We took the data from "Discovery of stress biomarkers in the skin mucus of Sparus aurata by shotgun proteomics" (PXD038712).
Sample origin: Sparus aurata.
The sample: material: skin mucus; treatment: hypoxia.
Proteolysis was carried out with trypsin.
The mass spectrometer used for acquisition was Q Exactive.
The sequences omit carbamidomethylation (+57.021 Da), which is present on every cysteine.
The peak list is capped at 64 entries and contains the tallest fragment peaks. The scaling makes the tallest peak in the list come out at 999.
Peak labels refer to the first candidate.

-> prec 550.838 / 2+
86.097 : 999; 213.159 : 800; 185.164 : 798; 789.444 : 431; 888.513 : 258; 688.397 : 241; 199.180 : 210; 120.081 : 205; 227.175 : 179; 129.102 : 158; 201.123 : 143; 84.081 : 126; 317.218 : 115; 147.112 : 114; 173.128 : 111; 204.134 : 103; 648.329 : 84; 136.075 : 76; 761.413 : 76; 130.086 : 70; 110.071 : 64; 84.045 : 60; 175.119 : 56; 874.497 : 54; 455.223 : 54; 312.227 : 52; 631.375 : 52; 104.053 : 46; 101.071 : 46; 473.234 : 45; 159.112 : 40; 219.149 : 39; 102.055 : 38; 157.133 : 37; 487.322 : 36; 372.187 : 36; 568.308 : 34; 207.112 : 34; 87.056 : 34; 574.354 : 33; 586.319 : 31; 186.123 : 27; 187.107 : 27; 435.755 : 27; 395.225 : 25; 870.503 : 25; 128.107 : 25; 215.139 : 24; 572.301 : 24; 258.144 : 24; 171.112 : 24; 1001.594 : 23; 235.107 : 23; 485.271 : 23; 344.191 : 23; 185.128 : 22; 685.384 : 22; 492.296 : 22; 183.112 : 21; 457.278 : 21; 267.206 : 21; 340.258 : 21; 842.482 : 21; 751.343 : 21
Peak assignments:
m/z 86.097: imm L/I
m/z 213.159: b2
m/z 185.164: a2
m/z 789.444: y9
m/z 888.513: y10
m/z 688.397: y8
m/z 199.180: int. LL-CO
m/z 227.175: int. LL
m/z 129.102: y1-H2O
m/z 201.123: int. VT
m/z 84.081: imm K-NH3
m/z 317.218: y3
m/z 147.112: y1
m/z 173.128: int. VT-CO
m/z 204.134: y2
m/z 130.086: y1-NH3
m/z 312.227: b3
m/z 631.375: y7
m/z 487.322: y5
m/z 574.354: y6
m/z 186.123: y2-H2O
m/z 187.107: y2-NH3
m/z 435.755: y10-H2O^2
m/z 395.225: y9^2
m/z 870.503: y10-H2O
m/z 258.144: int. VTG
m/z 171.112: int. GL
m/z 1001.594: y11
m/z 492.296: y11-H2O^2
m/z 183.112: int. VT-H2O
Putative IDs: {"VLVTGGSGLLGK": 0.99}
Theoretical neutral mass: 1099.6601 Da | Explained intensity: 78% | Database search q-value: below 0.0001 | Protein match: GDP-L-fucose synthase (GFUS, A0A671UWY8) | Organism: Sparus aurata | Observed mass: 1099.661 Da | Order taken from the database: G8-L9